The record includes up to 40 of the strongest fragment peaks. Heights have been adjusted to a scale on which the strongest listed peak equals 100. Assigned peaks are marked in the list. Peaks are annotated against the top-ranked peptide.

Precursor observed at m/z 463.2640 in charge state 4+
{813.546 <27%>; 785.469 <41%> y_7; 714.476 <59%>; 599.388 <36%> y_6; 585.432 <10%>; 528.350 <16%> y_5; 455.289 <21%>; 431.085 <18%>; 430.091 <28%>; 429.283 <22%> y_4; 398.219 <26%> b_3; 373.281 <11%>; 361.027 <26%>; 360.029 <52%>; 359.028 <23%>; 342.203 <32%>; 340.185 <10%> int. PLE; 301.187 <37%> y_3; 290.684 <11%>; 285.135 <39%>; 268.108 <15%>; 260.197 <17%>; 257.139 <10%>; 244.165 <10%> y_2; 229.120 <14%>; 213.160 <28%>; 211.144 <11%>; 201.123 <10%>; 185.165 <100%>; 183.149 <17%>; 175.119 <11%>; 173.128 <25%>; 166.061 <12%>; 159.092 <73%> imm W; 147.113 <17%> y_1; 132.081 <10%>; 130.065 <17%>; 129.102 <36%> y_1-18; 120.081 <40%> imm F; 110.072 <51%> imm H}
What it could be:
- LFHPLEQSIWAVKGPK	high
PTMs: none; Calculated monoisotopic mass: 1849.0250 Da; Precursor error: +1.0 ppm; Backbone bonds with an ion: 8 of 15; Source protein: Oxysterol-binding protein-related protein 8 (OSBPL8, Q9BZF1); Location: 212-227; Observed mass: 1849.027 Da

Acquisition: Sample organism: Homo sapiens. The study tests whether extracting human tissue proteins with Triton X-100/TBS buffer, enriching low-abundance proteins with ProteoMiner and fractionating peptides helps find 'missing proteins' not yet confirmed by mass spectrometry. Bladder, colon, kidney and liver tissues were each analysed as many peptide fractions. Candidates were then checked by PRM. Enzyme used for proteolysis: trypsin. Fragmentation type: HCD.